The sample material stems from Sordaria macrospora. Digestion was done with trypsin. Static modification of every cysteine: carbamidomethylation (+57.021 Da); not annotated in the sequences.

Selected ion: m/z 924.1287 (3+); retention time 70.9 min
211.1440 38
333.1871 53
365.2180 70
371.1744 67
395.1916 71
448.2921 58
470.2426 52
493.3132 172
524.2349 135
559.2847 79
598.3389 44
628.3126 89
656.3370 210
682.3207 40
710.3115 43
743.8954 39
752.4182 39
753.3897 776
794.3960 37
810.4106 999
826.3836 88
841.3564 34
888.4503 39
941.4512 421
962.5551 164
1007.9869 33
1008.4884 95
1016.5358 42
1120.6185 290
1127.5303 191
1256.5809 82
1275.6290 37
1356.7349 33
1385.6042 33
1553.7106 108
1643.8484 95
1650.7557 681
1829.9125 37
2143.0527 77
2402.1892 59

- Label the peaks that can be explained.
  333.19 [y3] | 559.28 [y5] | 656.34 [y6] | 753.39 [y7] | 810.41 [y8] | 941.45 [y9] | 1127.53 [y10] | 1256.58 [y11] | 1385.60 [y12] | 1553.71 [y14] | 1650.76 [y15] | 1007.99 [y19++] | 2143.05 [y20] | 628.31 [b6] | 1120.62 [b11] | 1643.85 [b16] | 1829.91 [b17] | 211.14 [internal PL] | 365.22 [internal PPGL] | 371.17 [internal PLC] | 395.19 [internal PPAE] | 470.24 [internal PLCV] | 524.23 [internal PPAEE] | 598.34 [internal PLCVK] | 710.31 [internal PPAEEW]

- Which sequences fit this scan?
  ASPLCVKPPGLPPAEEWMGPPPETGR
Match confidence: very high

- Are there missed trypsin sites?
  None present.

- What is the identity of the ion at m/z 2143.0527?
  The annotation at m/z 2143.0527 is y20, which stands for the last 20 residues (KPPGLPPAEEWMGPPPETGR), charge 1+.